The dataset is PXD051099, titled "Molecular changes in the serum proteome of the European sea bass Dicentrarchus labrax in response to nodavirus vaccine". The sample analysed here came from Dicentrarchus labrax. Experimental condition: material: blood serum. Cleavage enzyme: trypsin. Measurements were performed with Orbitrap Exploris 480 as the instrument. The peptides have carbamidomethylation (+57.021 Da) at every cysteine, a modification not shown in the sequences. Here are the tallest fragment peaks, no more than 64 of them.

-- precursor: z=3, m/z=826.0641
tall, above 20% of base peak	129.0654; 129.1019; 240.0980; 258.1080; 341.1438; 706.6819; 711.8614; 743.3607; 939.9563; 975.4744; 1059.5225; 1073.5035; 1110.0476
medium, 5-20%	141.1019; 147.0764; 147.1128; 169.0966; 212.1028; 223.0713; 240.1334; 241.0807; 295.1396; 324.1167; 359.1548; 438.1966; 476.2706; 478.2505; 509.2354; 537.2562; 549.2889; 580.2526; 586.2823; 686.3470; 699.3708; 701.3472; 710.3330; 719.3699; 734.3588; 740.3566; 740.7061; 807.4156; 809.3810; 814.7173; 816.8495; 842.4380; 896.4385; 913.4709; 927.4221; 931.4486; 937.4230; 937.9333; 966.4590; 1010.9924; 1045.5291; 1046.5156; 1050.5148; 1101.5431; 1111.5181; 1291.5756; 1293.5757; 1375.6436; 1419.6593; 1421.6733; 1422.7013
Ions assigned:
1059.5225 y20++
240.0980 b2-H2O
258.1080 b2
1073.5035 y10
341.1438 b3-H2O
743.3607 y7
975.4744 y18++
129.1019 y1-H2O
939.9563 y17++
706.6819 y20+++
1110.0476 y21++
1291.5756 y11
1050.5148 y20-H2O++
1419.6593 y12
1010.9924 y19++
359.1548 b3
169.0966 int(PA)
241.0807 b2-NH3
141.1019 int(PA-CO)
913.4709 y9
240.1334 int(PAA)
896.4385 y16++
537.2562 y10++
710.3330 y12++
509.2354 b5-H2O
549.2889 y5
842.4380 y8
966.4590 y18-H2O++
438.1966 b4-H2O
478.2505 y4
686.3470 y6
147.1128 y1
931.4486 y17-NH3++
Candidate sequences: {"EQTPAASSTAIKW[Dioxidation]CAVGHAETTK": 0.90}
Modified residues: dioxidation on W13 | Molecular formula: C104H166N30O38S | Theoretical neutral mass: 2475.1700 Da | Matched intensity: 68% | Backbone bonds with an ion: 16 of 22 | Precursor neutral mass: 2475.170 Da | Order not shown by the fragments: E1-Q2, S8-I11, E20-T22